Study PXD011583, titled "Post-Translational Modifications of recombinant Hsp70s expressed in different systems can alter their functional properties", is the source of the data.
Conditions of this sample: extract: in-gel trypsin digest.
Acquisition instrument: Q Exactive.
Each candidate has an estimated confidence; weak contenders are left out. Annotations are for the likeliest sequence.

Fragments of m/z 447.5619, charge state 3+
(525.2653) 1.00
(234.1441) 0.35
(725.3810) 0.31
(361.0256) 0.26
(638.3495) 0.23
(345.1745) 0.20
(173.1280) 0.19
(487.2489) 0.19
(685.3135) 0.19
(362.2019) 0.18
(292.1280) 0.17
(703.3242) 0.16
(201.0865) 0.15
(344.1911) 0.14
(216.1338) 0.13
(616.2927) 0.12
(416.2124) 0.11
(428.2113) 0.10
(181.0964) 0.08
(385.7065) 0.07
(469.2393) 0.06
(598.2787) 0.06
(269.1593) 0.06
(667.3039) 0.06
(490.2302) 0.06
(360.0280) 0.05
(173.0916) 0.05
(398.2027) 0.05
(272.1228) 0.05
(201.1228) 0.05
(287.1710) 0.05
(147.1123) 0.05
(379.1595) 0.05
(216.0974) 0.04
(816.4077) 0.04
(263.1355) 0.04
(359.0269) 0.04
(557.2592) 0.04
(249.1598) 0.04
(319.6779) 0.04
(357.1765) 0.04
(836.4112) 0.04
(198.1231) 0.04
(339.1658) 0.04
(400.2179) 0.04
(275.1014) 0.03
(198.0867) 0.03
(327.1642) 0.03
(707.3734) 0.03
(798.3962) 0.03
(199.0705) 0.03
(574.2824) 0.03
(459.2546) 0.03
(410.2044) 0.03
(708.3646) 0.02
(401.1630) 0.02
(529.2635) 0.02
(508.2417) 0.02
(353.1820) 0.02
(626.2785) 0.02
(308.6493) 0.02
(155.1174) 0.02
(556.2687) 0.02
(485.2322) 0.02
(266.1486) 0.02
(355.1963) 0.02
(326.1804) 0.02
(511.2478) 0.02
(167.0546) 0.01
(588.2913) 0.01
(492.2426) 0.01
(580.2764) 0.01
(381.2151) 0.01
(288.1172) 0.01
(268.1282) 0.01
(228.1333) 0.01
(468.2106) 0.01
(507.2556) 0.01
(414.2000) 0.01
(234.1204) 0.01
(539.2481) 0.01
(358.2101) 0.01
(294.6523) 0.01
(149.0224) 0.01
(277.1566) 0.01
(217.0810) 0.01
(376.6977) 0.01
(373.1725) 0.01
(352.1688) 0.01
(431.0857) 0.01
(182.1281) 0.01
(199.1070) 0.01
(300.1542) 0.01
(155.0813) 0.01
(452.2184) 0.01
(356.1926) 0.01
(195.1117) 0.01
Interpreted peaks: -
Leading candidate: no peptide assigned
Neutral mass: 1339.664 Da